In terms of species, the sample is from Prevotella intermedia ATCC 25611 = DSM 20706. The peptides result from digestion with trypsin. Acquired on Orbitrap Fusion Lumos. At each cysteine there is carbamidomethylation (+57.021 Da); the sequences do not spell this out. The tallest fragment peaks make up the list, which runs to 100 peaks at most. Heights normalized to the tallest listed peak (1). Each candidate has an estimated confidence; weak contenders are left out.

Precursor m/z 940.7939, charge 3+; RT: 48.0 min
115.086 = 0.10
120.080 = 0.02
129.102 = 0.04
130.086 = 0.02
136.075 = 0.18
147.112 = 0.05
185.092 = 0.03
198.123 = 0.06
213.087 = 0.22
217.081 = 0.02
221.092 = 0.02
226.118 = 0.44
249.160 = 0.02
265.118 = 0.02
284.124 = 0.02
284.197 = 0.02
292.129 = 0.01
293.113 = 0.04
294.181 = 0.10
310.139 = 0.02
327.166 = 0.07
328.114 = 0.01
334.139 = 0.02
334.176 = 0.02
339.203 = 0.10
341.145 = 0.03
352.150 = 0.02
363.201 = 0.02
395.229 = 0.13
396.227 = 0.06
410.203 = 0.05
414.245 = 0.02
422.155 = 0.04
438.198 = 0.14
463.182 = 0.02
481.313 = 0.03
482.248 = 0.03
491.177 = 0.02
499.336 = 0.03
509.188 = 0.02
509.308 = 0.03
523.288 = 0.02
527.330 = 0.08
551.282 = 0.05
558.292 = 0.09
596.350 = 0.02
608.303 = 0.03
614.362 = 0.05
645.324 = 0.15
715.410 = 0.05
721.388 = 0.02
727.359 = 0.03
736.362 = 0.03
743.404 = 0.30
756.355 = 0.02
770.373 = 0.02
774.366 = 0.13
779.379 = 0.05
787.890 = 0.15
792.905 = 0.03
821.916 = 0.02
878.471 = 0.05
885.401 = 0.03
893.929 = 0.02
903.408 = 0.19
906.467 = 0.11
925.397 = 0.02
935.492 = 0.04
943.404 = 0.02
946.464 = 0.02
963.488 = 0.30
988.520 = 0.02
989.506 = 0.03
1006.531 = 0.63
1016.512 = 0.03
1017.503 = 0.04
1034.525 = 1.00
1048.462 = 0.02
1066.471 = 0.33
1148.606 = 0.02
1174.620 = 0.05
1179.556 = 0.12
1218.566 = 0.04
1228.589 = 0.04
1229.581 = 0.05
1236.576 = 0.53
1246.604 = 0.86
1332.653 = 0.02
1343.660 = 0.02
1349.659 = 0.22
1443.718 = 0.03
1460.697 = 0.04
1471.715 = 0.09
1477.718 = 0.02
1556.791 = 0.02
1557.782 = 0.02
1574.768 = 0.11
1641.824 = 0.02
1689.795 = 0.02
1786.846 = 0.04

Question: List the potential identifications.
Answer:
- RGSLLSEYGAPDPQLGLYEESYTFK: 99%

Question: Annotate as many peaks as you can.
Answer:
1034.525 b10
1246.604 b12
1006.531 a10
1236.576 y10
226.118 int. PQ
1066.471 y8
743.404 b7
963.488 b9
1349.659 y11
213.087 int. PD
903.408 y7
136.075 imm Y
645.324 y5
787.890 y13++
438.198 int. PDPQ
395.229 y3
774.366 y6
1179.556 y9
1574.768 y13
906.467 b8
294.181 y2
339.203 int. PQL
558.292 y4
1471.715 b14
527.330 b5
396.227 int. PQLG
198.123 int. PQ-CO
147.112 y1
1229.581 b12-NH3
779.379 y13-NH3++
551.282 int. PDPQL
715.410 a7
878.471 a8
614.362 b6
293.113 int. EY
422.155 int. YEE
1218.566 y10-H2O
1460.697 y12-NH3
935.492 a9
1786.846 y15
1228.589 b12-H2O
129.102 y1-H2O
1017.503 b10-NH3
608.303 int. PDPQLG
1443.718 a14
736.362 b14++
885.401 y7-H2O
341.145 int. DPQ
509.308 int. PQLGL
1016.512 b10-H2O
482.248 b9++
792.905 b15++
185.092 int. PD-CO
727.359 b14-H2O++
499.336 a5
265.118 int. YT
414.245 b4
1689.795 y14
221.092 int. YG
596.350 b6-H2O
946.464 b9-NH3
893.929 y15++
120.080 imm F
1477.718 y12
310.139 int. PDP
756.355 y6-H2O
130.086 y1-NH3
1641.824 b16
334.176 int. GLY
334.139 int. SYT-H2O
363.201 b7-H2O++
1343.660 b13
1048.462 y8-H2O
284.124 int. APD
352.150 int. SYT
284.197 int. LGL
509.188 int. YEES
217.081 int. SE
292.129 int. YGA

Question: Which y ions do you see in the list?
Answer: y1, y2, y3, y4, y5, y6, y7, y8, y9, y10, y11, y12, y13, y14 and y15.

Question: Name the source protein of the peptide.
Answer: BACON domain-containing protein (PIOMA14_I_1839, A0A0S3ULN6), residues 227 to 251; the same sequence is also encoded elsewhere (other genes: 11).

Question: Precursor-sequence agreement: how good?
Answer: We calculate m/z 940.7957, so the error is -2.0 ppm.

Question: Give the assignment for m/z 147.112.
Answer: What appears at m/z 147.112 is y1, namely the last residue (K), charge 1+.